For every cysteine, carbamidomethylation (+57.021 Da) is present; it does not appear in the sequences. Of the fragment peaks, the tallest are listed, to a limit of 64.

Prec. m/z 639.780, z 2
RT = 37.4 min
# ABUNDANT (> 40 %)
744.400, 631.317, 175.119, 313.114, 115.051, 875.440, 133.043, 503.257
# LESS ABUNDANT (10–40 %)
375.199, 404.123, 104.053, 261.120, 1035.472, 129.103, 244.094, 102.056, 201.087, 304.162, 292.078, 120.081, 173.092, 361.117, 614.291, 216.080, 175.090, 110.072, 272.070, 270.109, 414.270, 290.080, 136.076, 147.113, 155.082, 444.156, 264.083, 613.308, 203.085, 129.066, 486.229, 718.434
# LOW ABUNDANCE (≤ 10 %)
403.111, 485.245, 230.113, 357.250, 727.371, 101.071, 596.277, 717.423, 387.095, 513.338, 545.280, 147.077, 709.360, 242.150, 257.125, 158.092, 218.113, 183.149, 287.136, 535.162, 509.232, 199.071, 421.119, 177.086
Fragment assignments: {"y1 +R": 175.119, "y2 +E": 304.162, "y3 +A": 375.199, "y4 +Q": 503.257, "y5 +Q": 631.317, "y6 +L": 744.400, "y7 +M": 875.440, "y8 +C": 1035.472, "b1 +(+43.01)-A": 115.051, "b2 +E": 244.094, "b3 +C": 404.123, "b4 +M": 535.162, "y1-NH3": 158.092, "y2-NH3": 287.136, "y4-H2O": 485.245, "y4-NH3": 486.229, "y5-H2O": 613.308, "y5-NH3": 614.291, "y6-NH3": 727.371, "y8-H2O^2+": 509.232, "int. AE-CO": 173.092, "int. AE": 201.087, "int. LQ": 242.150, "int. QQ": 257.125, "int. CM-CO": 264.083, "int. EC-H2O": 272.070, "int. EC": 290.080, "int. CM": 292.078, "int. ECM-H2O": 403.111, "int. ECM": 421.119, "Q immonium": 101.071, "E immonium": 102.056, "M immonium": 104.053, "C(cam) immonium": 133.043}
Assignment: (+43.01)-AECMLQQAER (secure)
Mods: carbamylation on the N-terminus
Theoretical neutral mass: 1277.5493 Da
Intensity explained: 67%
Source protein: Plastin-2 (LCP1, P13796)
Organism: Homo sapiens

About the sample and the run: Organism of origin: Homo sapiens. Sample conditions: material: lung tissue; clinical group: lung squamous cell carcinoma tumor; method: label-free LC-MS/MS, Q Exactive, basic reversed-phase fractionation; fraction: bRPLC fraction 03. enzyme=trypsin. Method used for fragmentation: HCD.